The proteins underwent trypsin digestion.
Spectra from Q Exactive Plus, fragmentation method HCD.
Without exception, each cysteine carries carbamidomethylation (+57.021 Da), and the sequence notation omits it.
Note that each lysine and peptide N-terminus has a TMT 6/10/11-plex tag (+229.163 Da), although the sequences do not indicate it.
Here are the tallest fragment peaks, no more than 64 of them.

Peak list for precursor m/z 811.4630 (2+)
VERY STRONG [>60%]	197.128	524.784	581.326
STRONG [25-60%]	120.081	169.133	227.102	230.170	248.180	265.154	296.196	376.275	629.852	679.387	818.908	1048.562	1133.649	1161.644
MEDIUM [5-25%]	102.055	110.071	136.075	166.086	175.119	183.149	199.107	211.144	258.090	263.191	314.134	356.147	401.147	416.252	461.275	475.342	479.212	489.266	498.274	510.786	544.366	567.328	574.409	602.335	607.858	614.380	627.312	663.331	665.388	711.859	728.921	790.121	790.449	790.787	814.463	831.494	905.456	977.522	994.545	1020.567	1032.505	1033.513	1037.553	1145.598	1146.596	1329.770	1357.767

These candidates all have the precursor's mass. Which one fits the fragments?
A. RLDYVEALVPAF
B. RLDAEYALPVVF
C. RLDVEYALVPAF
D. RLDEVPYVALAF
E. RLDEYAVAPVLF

Select B (RLDAEYALPVVF).

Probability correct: 0.99
Assigned peaks: 102.06 -> imm(E) | 120.08 -> imm(F) | 136.08 -> imm(Y) | 166.09 -> y1 | 169.13 -> int(PV-CO) | 183.15 -> int(LP-CO) | 197.13 -> int(PV) | 211.14 -> int(LP) | 230.17 -> cleaved tag | 265.15 -> y2 | 296.20 -> int(PVV) | 461.28 -> y4 | 489.27 -> b6^2 | 524.78 -> b7^2 | 581.33 -> b8^2 | 614.38 -> b3 | 629.85 -> b9^2 | 679.39 -> b10^2 | 728.92 -> b11^2 | 814.46 -> b5 | 977.52 -> b6 | 1020.57 -> a7 | 1048.56 -> b7 | 1133.65 -> a8 | 1161.64 -> b8 | 1329.77 -> a10 | 1357.77 -> b10